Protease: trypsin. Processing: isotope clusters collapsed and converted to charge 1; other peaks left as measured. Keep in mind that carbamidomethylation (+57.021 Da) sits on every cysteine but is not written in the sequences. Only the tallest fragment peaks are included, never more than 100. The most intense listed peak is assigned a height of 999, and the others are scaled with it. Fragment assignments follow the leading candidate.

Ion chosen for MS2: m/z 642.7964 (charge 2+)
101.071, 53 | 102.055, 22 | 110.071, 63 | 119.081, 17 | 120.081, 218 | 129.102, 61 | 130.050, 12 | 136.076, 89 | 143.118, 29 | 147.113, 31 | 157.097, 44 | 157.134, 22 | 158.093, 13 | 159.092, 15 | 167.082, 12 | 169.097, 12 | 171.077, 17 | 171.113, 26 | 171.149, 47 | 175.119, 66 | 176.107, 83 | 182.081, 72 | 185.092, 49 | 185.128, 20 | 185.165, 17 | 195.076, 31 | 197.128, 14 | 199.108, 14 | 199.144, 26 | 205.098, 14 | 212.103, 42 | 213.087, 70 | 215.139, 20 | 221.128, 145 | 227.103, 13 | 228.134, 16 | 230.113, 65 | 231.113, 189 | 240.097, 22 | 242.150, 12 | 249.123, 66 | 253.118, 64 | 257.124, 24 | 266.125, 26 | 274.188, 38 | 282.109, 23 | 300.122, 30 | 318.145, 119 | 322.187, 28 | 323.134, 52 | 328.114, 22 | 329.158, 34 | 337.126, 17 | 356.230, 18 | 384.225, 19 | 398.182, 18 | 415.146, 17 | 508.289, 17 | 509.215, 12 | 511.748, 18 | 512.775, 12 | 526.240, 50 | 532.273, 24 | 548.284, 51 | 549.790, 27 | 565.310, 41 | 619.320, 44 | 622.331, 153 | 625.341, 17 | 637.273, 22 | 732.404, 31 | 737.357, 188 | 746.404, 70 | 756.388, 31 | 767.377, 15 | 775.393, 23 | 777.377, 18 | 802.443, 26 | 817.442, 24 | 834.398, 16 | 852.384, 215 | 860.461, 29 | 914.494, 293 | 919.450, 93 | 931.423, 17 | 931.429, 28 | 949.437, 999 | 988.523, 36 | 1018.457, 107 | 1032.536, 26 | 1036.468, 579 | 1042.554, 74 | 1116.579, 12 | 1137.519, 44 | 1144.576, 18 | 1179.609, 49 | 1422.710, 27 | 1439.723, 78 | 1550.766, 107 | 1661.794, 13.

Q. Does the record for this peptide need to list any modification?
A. No modification to report.

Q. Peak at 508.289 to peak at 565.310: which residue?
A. They sit 57.021 apart, and that matches glycine (G) (residue mass 57.021).

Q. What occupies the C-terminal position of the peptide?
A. Residue: arginine (R).

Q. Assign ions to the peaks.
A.
175.119 y1+
322.187 y2+
508.289 y4+
565.310 y5+
622.331 y6+
737.357 y7+
852.384 y8+
949.437 y9+
1036.468 y10+
1137.519 y11+
249.123 b2+
158.093 y1-NH3+
548.284 y5-NH3+
931.429 y9-H2O+
1018.457 y10-H2O+
231.113 b2-H2O+
318.145 b3-H2O+
221.128 a2+
157.097 int SP-CO
167.082 int SP-H2O
185.092 int SP
213.087 int PD
328.114 int PDD
415.146 int SPDD
120.081 imm(F)

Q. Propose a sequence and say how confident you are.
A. FTSPDDGGSVFR
Match confidence: secure, 99%

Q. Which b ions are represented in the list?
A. b2.

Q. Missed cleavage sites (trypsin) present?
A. No, none.